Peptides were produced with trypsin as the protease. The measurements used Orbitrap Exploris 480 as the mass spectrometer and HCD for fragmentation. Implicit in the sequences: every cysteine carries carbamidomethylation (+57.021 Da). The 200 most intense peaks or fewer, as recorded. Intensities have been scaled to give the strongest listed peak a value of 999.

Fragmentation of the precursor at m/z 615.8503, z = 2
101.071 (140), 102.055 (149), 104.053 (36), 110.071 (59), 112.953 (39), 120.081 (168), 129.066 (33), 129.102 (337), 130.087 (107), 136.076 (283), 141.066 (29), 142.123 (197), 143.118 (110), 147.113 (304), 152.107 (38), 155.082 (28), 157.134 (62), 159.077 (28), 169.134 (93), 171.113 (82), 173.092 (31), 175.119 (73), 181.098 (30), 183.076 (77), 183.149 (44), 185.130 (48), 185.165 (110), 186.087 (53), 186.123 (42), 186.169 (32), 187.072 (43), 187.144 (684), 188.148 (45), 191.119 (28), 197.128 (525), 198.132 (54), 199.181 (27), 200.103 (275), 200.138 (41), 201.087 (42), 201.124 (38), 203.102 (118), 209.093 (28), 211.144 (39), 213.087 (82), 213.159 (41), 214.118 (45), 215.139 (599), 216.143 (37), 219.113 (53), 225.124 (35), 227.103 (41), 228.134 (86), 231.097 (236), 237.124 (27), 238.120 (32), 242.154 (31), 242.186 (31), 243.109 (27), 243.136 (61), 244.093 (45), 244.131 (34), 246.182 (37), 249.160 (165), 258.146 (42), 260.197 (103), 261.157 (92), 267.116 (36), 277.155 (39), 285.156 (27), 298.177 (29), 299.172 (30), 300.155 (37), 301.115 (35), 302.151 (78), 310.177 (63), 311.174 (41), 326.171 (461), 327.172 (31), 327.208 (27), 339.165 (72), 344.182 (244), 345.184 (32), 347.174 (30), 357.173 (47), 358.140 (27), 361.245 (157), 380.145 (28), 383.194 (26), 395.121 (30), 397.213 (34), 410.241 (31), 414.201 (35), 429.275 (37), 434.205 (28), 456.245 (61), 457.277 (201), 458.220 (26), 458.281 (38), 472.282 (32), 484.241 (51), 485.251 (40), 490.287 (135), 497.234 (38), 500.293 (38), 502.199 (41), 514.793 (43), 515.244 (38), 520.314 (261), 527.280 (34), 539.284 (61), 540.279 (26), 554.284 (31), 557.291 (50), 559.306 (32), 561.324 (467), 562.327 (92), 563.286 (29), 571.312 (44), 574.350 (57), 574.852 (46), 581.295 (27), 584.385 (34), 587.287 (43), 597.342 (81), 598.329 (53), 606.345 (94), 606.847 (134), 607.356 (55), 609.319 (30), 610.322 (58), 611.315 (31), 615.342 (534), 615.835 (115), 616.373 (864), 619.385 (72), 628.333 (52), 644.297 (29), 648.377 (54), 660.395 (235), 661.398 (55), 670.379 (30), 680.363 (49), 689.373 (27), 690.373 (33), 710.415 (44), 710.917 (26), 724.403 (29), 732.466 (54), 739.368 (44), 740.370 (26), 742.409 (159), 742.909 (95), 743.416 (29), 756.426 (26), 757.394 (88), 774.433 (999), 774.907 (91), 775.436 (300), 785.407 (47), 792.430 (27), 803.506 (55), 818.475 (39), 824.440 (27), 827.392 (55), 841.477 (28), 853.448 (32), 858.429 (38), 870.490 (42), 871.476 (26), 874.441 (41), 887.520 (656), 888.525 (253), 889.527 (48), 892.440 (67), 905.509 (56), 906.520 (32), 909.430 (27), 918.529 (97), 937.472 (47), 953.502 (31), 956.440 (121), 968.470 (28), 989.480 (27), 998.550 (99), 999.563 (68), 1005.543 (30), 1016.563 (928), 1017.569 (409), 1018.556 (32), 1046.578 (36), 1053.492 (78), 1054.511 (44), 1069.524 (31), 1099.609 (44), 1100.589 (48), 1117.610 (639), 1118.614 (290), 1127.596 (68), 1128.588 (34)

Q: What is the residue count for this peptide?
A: The peptide is 11 residues long.

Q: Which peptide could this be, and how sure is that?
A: ITEINVAETLK, high, 99%

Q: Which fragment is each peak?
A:
immonium E	102.055
y1-H2O	129.102
y1-NH3	130.087
internal VA-CO	143.118
y1	147.113
internal VA	171.113
internal AE-CO	173.092
internal AE-H2O	183.076
internal NV-CO	186.123
a2	187.144
a2 M+1	188.148
b2-H2O	197.128
b2-H2O M+1	198.132
internal IN-CO	200.138
internal AE	201.087
internal TE-CO	203.102
internal TE-H2O	213.087
internal NV	214.118
b2	215.139
b2 M+1	216.143
internal EI-H2O	225.124
internal IN	228.134
internal TE	231.097
y2-H2O	242.186
internal EI	243.136
y2	260.197
internal NVA	285.156
internal VAE	300.155
b3-H2O	326.171
b3-H2O M+1	327.172
b3	344.182
b3 M+1	345.184
y3	361.245
internal NVAE	414.201
internal EINV	456.245
y4-H2O	472.282
y4	490.287
b5-NH3	554.284
y10++	559.306
y5	561.324
y5 M+1	562.327
b5	571.312
precursor-H2O++	606.847
y6	660.395
y6 M+1	661.398
b6	670.379
y7-H2O	756.426
y7	774.433
y7 M+1	775.436
y8-NH3	870.490
y8	887.520
y8 M+1	888.525
y8 M+2	889.527
b9-H2O	953.502
y9-H2O	998.550
y9	1016.563
y9 M+1	1017.569
y10-H2O	1099.609
y10-NH3	1100.589
y10	1117.610
y10 M+1	1118.614
Further peaks fit a co-eluting peptide: ANQDALVPIYK, 2+, precursor 616.34. Ions: b2 186.087, y2 310.177, y4 520.314, y5 619.385, y6 732.466, y7 803.506, y8 918.529